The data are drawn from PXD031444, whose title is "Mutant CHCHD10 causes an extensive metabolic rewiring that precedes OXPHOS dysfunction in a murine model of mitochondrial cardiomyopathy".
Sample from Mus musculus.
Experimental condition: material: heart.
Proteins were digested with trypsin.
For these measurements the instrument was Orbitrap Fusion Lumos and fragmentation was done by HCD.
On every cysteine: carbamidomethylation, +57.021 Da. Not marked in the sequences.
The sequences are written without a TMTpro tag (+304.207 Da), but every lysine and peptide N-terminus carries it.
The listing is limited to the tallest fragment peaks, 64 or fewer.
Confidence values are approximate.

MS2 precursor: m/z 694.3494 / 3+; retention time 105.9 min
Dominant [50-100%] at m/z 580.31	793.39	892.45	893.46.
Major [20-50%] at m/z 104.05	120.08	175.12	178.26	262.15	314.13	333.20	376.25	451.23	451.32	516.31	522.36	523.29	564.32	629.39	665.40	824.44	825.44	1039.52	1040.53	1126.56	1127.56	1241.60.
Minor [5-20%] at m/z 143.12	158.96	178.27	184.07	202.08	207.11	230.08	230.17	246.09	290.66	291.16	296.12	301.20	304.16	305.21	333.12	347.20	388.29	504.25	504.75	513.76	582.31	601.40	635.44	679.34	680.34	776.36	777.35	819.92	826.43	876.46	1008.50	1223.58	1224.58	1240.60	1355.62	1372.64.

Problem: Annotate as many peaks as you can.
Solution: 175.12 y(1) +R, 304.16 y(2) +E, 451.23 y(3) +F, 564.32 y(4) +I, 679.34 y(5) +D, 513.76 y(8)²⁺ +FVT, 376.25 b(1) +A, 523.29 b(2) +M[Oxidation], 333.12 int MNS, 104.05 M immonium, 120.08 F immonium, 305.21 intact tag

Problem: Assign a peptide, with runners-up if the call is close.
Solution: AM[Oxidation]SIMNSFVTDIFER, probability 98%

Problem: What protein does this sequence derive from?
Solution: Histone H2B type 1-A (H2bc1, P70696), residues 60 to 74.

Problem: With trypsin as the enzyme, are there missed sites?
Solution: Zero.

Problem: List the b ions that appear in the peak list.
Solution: b1 and b2.

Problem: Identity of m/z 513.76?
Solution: The peak at m/z 513.76 is y(8)²⁺: the last 8 residues (FVTDIFER), charge 2+.